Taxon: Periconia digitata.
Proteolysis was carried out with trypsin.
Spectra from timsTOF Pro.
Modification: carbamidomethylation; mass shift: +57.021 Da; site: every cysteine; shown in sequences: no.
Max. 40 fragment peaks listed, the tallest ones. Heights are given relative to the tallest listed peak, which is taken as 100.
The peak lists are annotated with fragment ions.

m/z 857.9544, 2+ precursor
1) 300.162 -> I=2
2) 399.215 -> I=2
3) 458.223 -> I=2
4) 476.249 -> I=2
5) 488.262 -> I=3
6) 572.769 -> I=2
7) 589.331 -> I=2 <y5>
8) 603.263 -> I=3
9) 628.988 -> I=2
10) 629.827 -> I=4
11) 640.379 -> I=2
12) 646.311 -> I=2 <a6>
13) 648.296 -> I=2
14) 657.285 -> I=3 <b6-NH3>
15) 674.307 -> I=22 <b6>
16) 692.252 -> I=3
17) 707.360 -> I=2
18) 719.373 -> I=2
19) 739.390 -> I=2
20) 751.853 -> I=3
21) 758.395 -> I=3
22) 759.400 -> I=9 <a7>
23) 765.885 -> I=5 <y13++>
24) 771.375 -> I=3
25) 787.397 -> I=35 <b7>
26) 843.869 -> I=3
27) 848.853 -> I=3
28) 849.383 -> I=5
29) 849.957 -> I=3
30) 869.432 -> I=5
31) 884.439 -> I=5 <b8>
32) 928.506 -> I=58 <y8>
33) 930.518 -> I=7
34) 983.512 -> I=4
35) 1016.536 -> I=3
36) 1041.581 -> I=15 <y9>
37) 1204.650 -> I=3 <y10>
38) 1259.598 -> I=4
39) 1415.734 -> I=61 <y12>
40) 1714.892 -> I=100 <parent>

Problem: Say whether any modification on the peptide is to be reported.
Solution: Nope.

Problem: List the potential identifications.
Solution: IADPNYIPIESDVLR - confident

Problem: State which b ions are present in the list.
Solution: b6, b7 and b8.

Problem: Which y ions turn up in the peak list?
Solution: y5, y8, y9, y10, y12 and y13.

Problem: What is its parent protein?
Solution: Guanine nucleotide binding protein, alpha subunit (PDIGIT_LOCUS7111, A0A9W4XV53), residues 165 to 179.